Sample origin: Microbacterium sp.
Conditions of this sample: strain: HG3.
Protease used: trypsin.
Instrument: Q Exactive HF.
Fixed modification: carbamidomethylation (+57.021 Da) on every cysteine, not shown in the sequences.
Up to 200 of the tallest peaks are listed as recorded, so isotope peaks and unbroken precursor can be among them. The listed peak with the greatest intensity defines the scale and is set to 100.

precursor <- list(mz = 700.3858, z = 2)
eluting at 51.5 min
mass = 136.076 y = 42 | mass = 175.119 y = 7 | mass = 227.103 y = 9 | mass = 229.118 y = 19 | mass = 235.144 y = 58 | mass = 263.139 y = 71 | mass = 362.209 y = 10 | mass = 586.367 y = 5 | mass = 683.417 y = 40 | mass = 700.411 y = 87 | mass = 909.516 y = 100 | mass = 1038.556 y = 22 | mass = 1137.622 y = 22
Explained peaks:
175.119	y1
586.367	y6
683.417	y7
909.516	y9
1038.556	y10
1137.622	y11
263.139	b2
362.209	b3
235.144	a2
227.103	internal-EP
229.118	internal-VE
136.076	imm Y
Interpretation: YVVEPEPGIVAAR
Match probability: 0.99
Other possibilities: none
Modifications: none
Mass error: +4.5 ppm
Observed mass: 1398.757 Da
Residues whose order the peaks leave open: Y1-V2, P5-E6, G8-A12